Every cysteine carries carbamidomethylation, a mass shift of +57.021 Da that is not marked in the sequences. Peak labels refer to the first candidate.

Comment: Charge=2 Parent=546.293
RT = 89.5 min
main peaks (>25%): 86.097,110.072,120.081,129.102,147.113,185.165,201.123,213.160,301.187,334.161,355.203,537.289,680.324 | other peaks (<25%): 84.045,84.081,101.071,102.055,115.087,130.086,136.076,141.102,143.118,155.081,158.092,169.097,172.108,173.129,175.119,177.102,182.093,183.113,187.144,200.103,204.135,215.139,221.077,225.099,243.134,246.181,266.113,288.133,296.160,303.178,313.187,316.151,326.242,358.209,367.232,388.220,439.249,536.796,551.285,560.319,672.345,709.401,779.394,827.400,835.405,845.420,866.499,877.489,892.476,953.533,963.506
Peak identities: 147.113 is y1; 204.135 is y2; 301.187 is y3; 388.220 is y4; 551.285 is y5; 680.324 is y6; 779.394 is y7; 892.476 is y8; 963.506 is y9; 200.103 is b2; 313.187 is b3; 129.102 is y1-H2O; 130.086 is y1-NH3; 182.093 is b2-H2O; 296.160 is b3-NH3; 101.071 is a1; 172.108 is a2; 537.289 is p-H2O++; 84.045 is imm. E-H2O; 84.081 is imm. K-NH3; 86.097 is imm. L/I; 102.055 is imm. E; 136.076 is imm. Y
Candidate sequences:
  QALVEYSPGK (prob. 0.99)
Calculated monoisotopic mass: 1090.5659 Da | Order not fixed by the main ion series: none

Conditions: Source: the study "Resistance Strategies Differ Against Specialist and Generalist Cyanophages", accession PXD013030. Recorded for this sample: organism: Synechococcus; treatment: cyanophage infection. Proteins were subjected to digestion with trypsin. Spectra from Q Exactive, fragmentation method HCD.